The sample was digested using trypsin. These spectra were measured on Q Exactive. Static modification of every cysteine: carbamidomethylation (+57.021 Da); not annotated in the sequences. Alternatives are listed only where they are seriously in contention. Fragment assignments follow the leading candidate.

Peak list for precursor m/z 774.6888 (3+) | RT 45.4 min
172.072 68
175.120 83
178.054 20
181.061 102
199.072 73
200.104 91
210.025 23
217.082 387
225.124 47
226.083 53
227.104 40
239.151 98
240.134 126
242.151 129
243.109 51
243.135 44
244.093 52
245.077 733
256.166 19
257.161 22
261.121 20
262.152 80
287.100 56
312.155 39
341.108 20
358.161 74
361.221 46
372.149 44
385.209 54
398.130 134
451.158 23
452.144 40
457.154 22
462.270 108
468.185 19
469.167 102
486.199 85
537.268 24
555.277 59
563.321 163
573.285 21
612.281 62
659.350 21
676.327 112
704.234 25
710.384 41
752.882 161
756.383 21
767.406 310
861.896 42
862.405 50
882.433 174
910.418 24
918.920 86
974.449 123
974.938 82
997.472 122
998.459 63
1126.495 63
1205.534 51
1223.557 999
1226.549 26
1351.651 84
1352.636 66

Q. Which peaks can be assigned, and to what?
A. y1 +R = 175.120; y2 +S = 262.152; y3 +V = 361.221; y4 +T = 462.270; y5 +T = 563.321; y6 +F = 710.384; y7 +G = 767.406; y8 +D = 882.433; y9 +D = 997.472; y10 +E = 1126.495; y11 +P = 1223.557; y11²⁺ = 612.281; y12 +K = 1351.651; y12²⁺ = 676.327; y16²⁺ = 861.896; y17²⁺ +N = 918.920; b2 +DE = 245.077; b3 +I = 358.161; y11-H2O = 1205.534; y17-NH3²⁺ = 910.418; y18-NH3²⁺ = 974.449; a2 = 217.082; int. NG = 172.072; int. AQ = 200.104; int. EI-H2O = 225.124; int. PE = 227.104; int. IQ = 242.151; int. QN = 243.109; int. EI = 243.135; int. GDA = 244.093; int. QK = 257.161; int. NGD = 287.100; int. GDAQ = 372.149; int. PEDD = 457.154; y16²⁺ iso1 = 862.405

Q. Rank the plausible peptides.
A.
#1 DEIQNGDAQKPEDDGFTTVSR (prob. 0.99)

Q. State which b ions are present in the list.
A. b2 and b3.